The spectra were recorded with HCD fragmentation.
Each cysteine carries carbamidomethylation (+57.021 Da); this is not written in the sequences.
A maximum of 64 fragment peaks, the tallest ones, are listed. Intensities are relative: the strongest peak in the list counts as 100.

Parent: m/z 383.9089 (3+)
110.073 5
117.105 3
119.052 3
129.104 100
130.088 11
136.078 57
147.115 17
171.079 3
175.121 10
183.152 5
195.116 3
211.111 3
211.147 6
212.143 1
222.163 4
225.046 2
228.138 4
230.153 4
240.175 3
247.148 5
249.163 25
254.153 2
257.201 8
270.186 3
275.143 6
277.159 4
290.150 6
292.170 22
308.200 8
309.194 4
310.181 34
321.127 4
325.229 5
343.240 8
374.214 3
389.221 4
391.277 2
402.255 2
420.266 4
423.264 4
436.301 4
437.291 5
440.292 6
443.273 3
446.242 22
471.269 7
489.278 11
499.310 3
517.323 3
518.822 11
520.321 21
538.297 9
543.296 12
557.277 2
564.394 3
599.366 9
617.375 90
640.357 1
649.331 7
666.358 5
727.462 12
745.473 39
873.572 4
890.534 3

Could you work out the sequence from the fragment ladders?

The neutral mass is 1148.705 Da for the 3+ precursor at m/z 383.9089.

Take water plus a proton (19.018) as the start and read the y series from the C-terminus:
y1 147.115: +128.097 = K
y2 310.181: +163.066 = Y
y3 423.264: +113.083 = L/I
y4 520.321: +97.057 = P
y5 617.375: +97.054 = P
y6 745.473: +128.098 = K
y7 873.572: +128.099 = K
End of the y ladder to MH+: 276.14 = a mass that would fit L/I + Y

b ladder, starting at 1.007 for a proton, read from the N-terminus:
b2 277.159: +276.152 = a mass that would fit L/I + Y
b ion 727.462: +450.303 = an unassigned stretch
Remainder from the last b ion to MH+ minus water: 404.24 = an unassigned stretch

So far the sequence reads [gap 276.152]KKPPLYK, with masses in place of the unread parts. L = Leu or Ile.

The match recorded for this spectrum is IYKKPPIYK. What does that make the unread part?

IY accounts for the 276.152 gap (calc. 276.147).
The whole peptide comes to 1148.696 Da, against 1148.705 measured.

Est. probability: 0.99
Peak assignments: 129.104 (y1-H2O); 617.375 (y5); 136.078 (imm(Y)); 745.473 (y6); 310.181 (y2); 249.163 (a2); 292.170 (y2-H2O); 520.321 (y4); 147.115 (y1); 727.462 (b6); 130.088 (y1-NH3); 518.822 (y8(2+)); 257.201 (internal KK); 308.200 (internal PPI); 471.269 (internal PPIY); 211.147 (internal PI); 183.152 (internal PI-CO); 437.291 (y7(2+)); 423.264 (y3); 277.159 (b2); 420.266 (internal YKK); 436.301 (internal KPPI); 873.572 (y7); 309.194 (y5(2+)); 517.323 (internal YKKP); 195.116 (internal PP); 374.214 (internal PIY)